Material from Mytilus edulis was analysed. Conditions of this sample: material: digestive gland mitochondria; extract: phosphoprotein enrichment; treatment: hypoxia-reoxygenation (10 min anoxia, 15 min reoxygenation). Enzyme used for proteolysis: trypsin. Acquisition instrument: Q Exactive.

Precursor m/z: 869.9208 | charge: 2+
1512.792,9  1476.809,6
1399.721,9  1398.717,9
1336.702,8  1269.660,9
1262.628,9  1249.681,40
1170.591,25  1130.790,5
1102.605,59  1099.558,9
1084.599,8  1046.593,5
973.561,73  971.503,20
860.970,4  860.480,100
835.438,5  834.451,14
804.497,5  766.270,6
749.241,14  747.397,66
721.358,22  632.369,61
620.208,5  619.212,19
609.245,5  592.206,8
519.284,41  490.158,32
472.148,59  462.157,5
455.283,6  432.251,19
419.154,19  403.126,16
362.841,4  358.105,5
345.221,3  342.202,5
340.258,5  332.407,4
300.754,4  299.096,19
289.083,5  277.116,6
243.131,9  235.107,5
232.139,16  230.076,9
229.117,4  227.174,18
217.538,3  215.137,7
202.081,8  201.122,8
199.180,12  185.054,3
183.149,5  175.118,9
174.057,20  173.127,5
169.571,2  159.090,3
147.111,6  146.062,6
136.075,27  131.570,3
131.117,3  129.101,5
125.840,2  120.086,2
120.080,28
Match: (ac)-MDNSFEILDLSSLGR (very strong)
Modifications: acetylation on the N-terminus; Formula: C74H119N19O27S; Precursor error: +1.5 ppm; Backbone bonds with an ion: 14 of 14; Protein match: FUNDC1 (MEDL_69069, A0A8S3VQY7); Neutral mass: 1737.827 Da
Fragment matches: 860.480 [y8]; 973.561 [y9]; 747.397 [y7]; 632.369 [y6]; 1102.605 [y10]; 472.148 [b4-H2O]; 519.284 [y5]; 1249.681 [y11]; 490.158 [b4]; 120.080 [imm. F]; 174.057 [b1]; 432.251 [y4]; 619.212 [b5-H2O]; 232.139 [y2]; 403.126 [b3]; 749.241 [b6-NH3]; 175.118 [y1]; 243.131 [internal EI]; 230.076 [internal DN]; 201.122 [internal LS]; 202.081 [internal NS]; 1336.702 [y12]; 1084.599 [y10-H2O]; 215.137 [internal EI-CO]; 146.062 [a1]; 766.270 [b6]; 277.116 [internal FE]; 455.283 [internal ILDL]; 289.083 [b2]; 173.127 [internal LS-CO]; 235.107 [internal SF]; 342.202 [internal ILD]; 229.117 [internal LD]; 345.221 [y3]
Likely interfering peptide: LILEVAQHLGENFVR [z=2] - 227.174 [b2]; 340.258 [b3]; 721.358 [y6]; 971.503 [y8]; 1099.558 [y9]; 1170.591 [y10]; 1269.660 [y11]